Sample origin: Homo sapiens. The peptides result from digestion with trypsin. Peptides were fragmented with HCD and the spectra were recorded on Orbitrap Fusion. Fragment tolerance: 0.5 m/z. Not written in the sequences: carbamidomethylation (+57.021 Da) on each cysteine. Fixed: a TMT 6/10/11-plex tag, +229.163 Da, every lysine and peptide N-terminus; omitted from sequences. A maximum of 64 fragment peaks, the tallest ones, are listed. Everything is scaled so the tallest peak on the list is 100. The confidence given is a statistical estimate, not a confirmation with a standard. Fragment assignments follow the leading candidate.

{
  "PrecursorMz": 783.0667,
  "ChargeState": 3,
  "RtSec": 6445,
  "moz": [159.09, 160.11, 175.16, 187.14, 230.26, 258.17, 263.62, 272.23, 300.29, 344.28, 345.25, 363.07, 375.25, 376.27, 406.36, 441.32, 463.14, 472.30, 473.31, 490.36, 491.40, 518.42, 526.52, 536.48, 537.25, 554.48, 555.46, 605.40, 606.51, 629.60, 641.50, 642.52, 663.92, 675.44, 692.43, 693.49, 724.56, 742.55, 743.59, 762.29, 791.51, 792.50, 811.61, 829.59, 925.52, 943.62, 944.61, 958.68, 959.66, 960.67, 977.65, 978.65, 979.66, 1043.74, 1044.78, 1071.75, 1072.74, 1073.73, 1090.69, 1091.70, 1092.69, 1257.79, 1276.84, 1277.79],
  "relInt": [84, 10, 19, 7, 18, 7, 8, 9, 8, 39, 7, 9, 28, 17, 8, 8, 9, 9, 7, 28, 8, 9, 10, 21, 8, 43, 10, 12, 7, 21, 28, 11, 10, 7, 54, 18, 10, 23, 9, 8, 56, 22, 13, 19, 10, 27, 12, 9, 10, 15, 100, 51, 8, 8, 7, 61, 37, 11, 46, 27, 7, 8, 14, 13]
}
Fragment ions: {"y1": 175.16, "y3": 375.25, "y4": 490.36, "y5": 605.40, "y6": 692.43, "y7": 791.51, "y8": 977.65, "y9": 1090.69, "y10": 1276.84, "b1": 344.28, "b2": 441.32, "b3": 554.48, "b4": 641.50, "b5": 742.55, "b6": 829.59, "b7": 943.62, "b8": 1071.75, "b9": 1257.79, "b9++": 629.60, "y6-NH3": 675.44, "y8-H2O": 959.66, "b3-H2O": 536.48, "b5-H2O": 724.56, "b6-H2O": 811.61, "b7-H2O": 925.52, "a3": 526.52, "y4-H2O or b7++": 472.30, "immonium W": 159.09, "y4 13C": 491.40, "b3 13C": 555.46, "b4 13C": 642.52, "y6 13C": 693.49, "b5 13C": 743.59, "y7 13C": 792.50, "b7 13C": 944.61, "y8 13C": 978.65, "b8 13C": 1072.74, "y9 13C": 1091.70, "y10 13C": 1277.79}
Suggested sequence: NPLSTSNQWLWVSDDTVR (very high)
Elemental formula: C101[13C]4H160N27[15N]O33 | Precursor mass error: -1.0 ppm | Intensity explained: 82% | Backbone bonds with an ion: 16 of 17 | Organism: Homo sapiens | Neutral mass: 2346.178 Da